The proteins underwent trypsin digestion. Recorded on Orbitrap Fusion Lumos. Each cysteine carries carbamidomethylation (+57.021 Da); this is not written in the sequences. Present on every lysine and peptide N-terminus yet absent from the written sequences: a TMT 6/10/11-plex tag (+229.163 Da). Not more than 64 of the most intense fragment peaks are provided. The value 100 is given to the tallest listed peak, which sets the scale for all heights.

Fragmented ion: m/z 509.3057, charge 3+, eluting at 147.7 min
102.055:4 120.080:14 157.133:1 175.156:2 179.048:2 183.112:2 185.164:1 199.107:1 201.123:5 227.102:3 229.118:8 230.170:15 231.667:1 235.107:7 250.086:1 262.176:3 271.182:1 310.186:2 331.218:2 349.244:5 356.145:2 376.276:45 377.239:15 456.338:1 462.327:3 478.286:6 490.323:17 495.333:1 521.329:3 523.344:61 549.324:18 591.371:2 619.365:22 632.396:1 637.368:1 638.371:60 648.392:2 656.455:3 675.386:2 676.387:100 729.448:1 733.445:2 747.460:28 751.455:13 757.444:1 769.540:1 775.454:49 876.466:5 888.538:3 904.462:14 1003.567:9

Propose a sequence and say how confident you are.
- FIEGVLDFK (99%)

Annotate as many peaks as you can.
102.055 [immonium E], 120.080 [immonium F], 201.123 [LD-CO internal], 229.118 [LD internal], 230.170 [intact tag], 262.176 [y2^2], 349.244 [a1], 376.276 [y1], 377.239 [b1], 462.327 [a2], 490.323 [b2], 523.344 [y2], 591.371 [a3], 619.365 [b3], 638.371 [y3], 648.392 [a4], 676.387 [b4], 733.445 [y4-H2O], 747.460 [a5], 751.455 [y4], 757.444 [b5-H2O], 775.454 [b5], 888.538 [b6], 1003.567 [b7]

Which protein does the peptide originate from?
Choline/carnitine acyltransferase domain-containing protein (CRAT, A0ABI7XV32), residues 142 to 150.

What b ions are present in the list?
b1, b2, b3, b4, b5, b6 and b7.